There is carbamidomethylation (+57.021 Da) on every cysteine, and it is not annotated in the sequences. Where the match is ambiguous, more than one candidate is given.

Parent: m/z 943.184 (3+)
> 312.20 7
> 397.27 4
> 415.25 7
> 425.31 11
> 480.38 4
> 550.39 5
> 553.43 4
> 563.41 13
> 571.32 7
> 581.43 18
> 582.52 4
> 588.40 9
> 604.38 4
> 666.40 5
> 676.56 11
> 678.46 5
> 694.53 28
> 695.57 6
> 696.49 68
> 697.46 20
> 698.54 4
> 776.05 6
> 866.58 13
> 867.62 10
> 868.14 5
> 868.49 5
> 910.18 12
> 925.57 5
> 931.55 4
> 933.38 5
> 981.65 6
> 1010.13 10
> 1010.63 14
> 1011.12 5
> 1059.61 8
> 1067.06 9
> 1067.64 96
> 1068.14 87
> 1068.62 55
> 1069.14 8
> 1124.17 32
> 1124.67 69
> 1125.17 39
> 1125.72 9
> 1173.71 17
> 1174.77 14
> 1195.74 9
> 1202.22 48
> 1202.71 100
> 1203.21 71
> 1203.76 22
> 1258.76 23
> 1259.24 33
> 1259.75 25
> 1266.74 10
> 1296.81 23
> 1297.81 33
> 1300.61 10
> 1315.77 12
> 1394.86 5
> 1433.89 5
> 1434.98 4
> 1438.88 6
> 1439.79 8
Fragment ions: y3 +HMK (415.25); y6 +PAI (696.49); y8 +GI (866.58); y11 +SNQ (1195.74); y12 +A (1266.74); y13 +Q (1394.86); y20^2+ (1067.64); y21^2+ +I (1124.17); y22^2+ +V (1173.71); y23^2+ +G (1202.22); y24^2+ +L (1258.76); b3 +TPL (312.20); b4 +L (425.31); b6 +GV (581.43); b7 +I (694.53); b14 (1433.89); b19^2+ (981.65); b21^2+ +GI (1067.06); y6-H2O (678.46); b6-H2O (563.41); b7-H2O (676.56); a6 (553.43); b20^2+ or y19-H2O^2+ (1010.13); b6 M+1 (582.52); b7 M+1 (695.57); y6 M+1 (697.46); b14 M+1 (1434.98)
Sequences that fit:
1. TPLLGVIPESEAILQASNQGIPAIHMK: 0.90
Mods: none
Elemental formula: C126H211N33O38S
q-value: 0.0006
Residues whose order the peaks leave open: T1-L3, P8-L14, S17-Q19, G20-I21, P22-I24, H25-K27

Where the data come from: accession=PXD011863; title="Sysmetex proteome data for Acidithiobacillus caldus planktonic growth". Sample origin: Acidithiobacillus caldus. Part of a biomining project studying planktonic and mineral-attached (biofilm) cells of acidophilic bacteria during chalcopyrite bioleaching, alone or in combinations and inoculation orders. This dataset holds proteomes of planktonic Acidithiobacillus caldus cells. Conditions of this sample: material: planktonic cells. Proteins were subjected to digestion with trypsin. The mass spectrometer was LTQ Orbitrap Elite. MS2 resolution: low (0.5 m/z tolerance).